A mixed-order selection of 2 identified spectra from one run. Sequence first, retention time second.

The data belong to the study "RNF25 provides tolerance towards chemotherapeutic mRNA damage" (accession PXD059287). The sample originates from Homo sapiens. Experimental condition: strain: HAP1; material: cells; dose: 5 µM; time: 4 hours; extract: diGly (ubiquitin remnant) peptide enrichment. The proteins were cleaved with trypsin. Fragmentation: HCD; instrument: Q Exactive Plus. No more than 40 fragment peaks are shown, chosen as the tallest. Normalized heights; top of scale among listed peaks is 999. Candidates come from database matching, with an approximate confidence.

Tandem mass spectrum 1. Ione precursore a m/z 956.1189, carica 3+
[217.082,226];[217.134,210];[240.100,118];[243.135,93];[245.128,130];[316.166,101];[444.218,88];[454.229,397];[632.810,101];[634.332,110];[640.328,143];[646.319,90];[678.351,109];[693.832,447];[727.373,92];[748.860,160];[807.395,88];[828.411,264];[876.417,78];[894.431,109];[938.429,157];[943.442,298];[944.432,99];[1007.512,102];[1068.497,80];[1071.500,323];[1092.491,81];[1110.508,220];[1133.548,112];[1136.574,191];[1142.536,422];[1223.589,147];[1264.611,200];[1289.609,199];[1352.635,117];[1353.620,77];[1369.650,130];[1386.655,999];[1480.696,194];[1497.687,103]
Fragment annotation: b(2) 217.082; internal-PF-28 217.134; internal-EL 243.135; internal-PF 245.128; internal-PFA 316.166; y(4) 454.229; y(6) 640.328; b(6) 678.351; y(13)^2 693.832; y(14)-18^2 748.860; b(7) 807.395; y(8) 828.411; b(8)-18 876.417; b(8) 894.431; y(9) 943.442; y(10) 1071.500; b(10)-18 1092.491; b(10) 1110.508; y(11) 1142.536; b(11) 1223.589; y(12) 1289.609; b(12) 1352.635; y(13) 1386.655; b(13) 1480.696; y(14)-17 1497.687
Top candidate: SEPVK[Label:13C(6)15N(2)]EESSELEQPFAQDTSSVGPDR[Label:13C(6)15N(4)]
Confidence: high
Other candidates: none
Recorded at 47.8 min

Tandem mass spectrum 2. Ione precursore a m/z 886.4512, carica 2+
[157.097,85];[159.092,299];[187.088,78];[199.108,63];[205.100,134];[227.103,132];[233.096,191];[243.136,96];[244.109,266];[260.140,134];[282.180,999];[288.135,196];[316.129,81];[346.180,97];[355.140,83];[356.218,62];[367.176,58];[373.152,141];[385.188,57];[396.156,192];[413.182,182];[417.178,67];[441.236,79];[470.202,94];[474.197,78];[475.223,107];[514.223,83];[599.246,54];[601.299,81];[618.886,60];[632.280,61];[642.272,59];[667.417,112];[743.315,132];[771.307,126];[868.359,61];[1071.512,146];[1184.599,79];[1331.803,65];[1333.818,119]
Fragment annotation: a(2) 205.100; b(2) 233.096; y(2) 282.180; b(3) 346.180; internal-LEL 356.218; internal-GFDP 417.178; b(4) 475.223; y(5) 601.299; y(9) 1071.512; y(10) 1184.599
Top candidate: TMLELINQLDGFDPR[Label:13C(6)15N(4)]
Confidence: high
Other candidates: none
Recorded at 81.1 min